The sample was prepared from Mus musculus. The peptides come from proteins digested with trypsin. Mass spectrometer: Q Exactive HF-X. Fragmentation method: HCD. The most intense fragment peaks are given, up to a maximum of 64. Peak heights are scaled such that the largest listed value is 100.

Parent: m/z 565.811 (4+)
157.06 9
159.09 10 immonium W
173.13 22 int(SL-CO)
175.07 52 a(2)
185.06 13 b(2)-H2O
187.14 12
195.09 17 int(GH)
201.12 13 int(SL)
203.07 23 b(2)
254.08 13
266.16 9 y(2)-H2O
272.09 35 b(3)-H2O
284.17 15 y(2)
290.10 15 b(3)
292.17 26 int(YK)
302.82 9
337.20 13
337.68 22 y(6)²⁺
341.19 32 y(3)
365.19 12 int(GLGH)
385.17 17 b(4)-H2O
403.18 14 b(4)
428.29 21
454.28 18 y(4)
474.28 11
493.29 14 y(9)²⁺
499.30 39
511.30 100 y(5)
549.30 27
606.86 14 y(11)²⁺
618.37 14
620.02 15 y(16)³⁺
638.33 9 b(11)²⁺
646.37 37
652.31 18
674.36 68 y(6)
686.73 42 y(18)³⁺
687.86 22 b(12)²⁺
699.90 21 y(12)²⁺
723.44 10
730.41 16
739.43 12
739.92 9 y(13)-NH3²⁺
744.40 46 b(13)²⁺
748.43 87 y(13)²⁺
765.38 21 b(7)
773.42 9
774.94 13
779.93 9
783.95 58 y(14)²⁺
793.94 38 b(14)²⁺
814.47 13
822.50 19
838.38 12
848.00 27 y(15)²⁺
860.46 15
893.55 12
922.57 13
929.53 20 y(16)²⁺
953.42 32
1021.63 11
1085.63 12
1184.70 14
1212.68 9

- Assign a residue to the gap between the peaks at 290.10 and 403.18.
  gap=113.08; residue=leucine or isoleucine (L/I); residue mass=113.08

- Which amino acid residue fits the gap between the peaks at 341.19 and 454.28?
  Observed 113.09, residue mass 113.08, matched to leucine or isoleucine (L/I).

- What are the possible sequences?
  {"DSSLYKAPWARVLVYGLGHK": "99%"}

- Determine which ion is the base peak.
  m/z 511.30 is identified as y(5), representing the last 5 residues (GLGHK), charge 1+.